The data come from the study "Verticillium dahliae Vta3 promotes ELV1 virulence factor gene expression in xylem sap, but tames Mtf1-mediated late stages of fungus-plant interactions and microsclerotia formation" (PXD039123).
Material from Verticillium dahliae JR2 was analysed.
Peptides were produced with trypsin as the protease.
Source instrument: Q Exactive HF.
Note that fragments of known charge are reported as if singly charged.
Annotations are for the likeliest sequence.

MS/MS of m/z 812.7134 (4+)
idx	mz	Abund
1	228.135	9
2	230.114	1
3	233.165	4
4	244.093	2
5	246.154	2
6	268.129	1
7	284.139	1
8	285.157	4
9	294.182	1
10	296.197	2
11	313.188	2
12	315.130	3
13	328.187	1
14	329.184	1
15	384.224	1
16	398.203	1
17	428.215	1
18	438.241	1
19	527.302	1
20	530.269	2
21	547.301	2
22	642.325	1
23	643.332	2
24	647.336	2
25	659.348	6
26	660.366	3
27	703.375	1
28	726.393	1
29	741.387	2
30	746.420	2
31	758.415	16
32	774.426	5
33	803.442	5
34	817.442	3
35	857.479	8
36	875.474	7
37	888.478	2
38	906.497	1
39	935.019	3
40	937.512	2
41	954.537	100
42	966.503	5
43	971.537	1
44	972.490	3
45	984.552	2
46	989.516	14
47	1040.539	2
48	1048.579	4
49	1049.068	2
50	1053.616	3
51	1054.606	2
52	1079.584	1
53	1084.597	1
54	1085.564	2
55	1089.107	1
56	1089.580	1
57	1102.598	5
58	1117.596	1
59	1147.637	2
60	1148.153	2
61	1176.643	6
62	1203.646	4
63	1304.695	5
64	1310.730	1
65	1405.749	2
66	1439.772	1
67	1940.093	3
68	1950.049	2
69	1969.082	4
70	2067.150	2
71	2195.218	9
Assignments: 954.537: y8; 758.415: y6; 228.135: b2; 2195.218: b21; 857.479: y7; 659.348: y5; 285.157: b3; 1048.579: b20++; 1053.616: y9; 741.387: y6-NH3; 937.512: y8-NH3; 296.197: int VVP; 313.188: int VVN; 1147.637: b22++; 268.129: b3-NH3; 1089.580: b21-NH3++; 384.224: b4; 329.184: int ATGV; 1089.107: b21-H2O++; 642.325: y5-NH3; 726.393: y14-NH3++; 1439.772: b13; 230.114: int ATG; 527.302: y9++; 1310.730: b12
Peptide call: NIGVSNFTVKHLEKVISATGVVPVVNQIER (90%)
Mods: none
Calculated monoisotopic mass: 3246.8088 Da
Precursor error: +4.8 ppm
Explained intensity: 58%
Bonds covered: 11 of 29
Source protein: NADP-dependent oxidoreductase domain-containing protein (BJF96_g3221, A0AA44WPV6)
Position in protein: 165-194
Organism: Verticillium dahliae
Precursor neutral mass: 3246.824 Da
Stretches of unproven order: N1-I2, S5-L12, K14-G20, N26-R30